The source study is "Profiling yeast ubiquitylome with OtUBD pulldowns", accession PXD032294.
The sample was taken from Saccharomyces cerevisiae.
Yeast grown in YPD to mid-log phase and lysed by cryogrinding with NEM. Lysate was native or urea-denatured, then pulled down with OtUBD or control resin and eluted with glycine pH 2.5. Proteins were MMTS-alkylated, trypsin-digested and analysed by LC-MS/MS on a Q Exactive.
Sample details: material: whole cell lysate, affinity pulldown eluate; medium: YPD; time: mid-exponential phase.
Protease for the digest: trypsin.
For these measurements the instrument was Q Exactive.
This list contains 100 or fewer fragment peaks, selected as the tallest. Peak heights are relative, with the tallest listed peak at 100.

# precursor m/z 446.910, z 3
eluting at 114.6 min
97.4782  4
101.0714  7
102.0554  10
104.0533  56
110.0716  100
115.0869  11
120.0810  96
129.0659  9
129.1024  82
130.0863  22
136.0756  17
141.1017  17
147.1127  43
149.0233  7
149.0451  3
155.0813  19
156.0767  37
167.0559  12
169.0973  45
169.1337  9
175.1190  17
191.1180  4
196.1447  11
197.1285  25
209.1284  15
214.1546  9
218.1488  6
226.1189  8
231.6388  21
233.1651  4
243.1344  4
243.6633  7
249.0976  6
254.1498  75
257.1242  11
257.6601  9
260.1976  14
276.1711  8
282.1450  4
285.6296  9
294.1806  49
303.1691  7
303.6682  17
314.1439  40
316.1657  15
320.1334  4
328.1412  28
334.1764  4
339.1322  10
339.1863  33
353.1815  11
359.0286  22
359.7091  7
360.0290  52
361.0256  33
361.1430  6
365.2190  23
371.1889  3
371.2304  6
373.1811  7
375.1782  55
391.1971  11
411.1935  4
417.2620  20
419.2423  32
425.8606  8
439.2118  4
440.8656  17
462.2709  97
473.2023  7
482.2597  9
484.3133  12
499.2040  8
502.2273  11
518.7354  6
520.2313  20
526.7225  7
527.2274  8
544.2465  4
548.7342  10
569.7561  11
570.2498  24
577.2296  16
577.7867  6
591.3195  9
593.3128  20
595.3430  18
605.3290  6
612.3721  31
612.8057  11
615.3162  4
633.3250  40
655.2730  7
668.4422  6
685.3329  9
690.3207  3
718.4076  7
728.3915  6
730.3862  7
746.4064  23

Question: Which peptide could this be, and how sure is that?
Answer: FDKEILMPAFK
How sure: very high, 99%

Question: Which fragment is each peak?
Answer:
102.0554 → E immonium
104.0533 → M immonium
120.0810 → F immonium
129.1024 → y(1)-H2O
130.0863 → y(1)-NH3
147.1127 → y(1)
231.6388 → y(4)²⁺
276.1711 → y(2)-H2O
294.1806 → y(2)
316.1657 → int PAF
365.2190 → y(3)
371.2304 → int KEI
391.1971 → b(3)
462.2709 → y(4)
484.3133 → int KEIL
502.2273 → b(4)-H2O
593.3128 → y(5)
605.3290 → a(5)
615.3162 → b(5)-H2O
633.3250 → b(5)
718.4076 → a(6)
728.3915 → b(6)-H2O
746.4064 → b(6)

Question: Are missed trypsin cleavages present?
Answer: Missed sites: 1, after K3.

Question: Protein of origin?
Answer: ATP-dependent RNA helicase DBP7 (DBP7, P36120), residues 592 to 602.

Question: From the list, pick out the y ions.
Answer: y1, y2, y3, y4 and y5.